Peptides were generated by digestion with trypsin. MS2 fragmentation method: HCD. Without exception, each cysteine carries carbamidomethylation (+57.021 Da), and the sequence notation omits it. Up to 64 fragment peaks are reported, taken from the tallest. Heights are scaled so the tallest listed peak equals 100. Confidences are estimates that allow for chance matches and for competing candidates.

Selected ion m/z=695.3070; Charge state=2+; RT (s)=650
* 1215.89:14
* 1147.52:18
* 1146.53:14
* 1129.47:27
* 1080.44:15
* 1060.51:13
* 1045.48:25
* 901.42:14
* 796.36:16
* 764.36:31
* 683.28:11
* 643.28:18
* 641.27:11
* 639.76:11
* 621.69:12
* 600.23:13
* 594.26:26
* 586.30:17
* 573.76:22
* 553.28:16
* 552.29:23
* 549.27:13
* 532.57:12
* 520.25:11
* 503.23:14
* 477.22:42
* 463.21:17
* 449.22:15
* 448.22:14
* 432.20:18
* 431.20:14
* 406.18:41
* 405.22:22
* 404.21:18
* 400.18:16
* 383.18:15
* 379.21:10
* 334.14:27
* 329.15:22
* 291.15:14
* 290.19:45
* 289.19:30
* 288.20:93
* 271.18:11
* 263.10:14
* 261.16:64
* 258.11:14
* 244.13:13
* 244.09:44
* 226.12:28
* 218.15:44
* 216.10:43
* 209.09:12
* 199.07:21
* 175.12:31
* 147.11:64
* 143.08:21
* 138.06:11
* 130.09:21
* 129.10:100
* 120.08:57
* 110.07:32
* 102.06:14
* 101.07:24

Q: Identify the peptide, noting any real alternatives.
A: NETGSHGLMSDNK
Confidence: 0.99
Lower-ranked matches: none in contention

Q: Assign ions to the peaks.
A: 129.10 = y1-H2O; 147.11 = y1; 261.16 = y2; 244.09 = b2; 216.10 = a2; 110.07 = H immonium; 764.36 = y7; 1129.47 = b11; 594.26 = y5; 1045.48 = y10; 573.76 = y11++; 130.09 = y1-NH3; 463.21 = y4; 796.36 = b8; 901.42 = y8; 102.06 = E immonium; 1146.53 = y11; 244.13 = y2-NH3; 683.28 = b7

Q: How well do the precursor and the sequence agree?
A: Expected m/z 695.3068; deviation +0.3 ppm.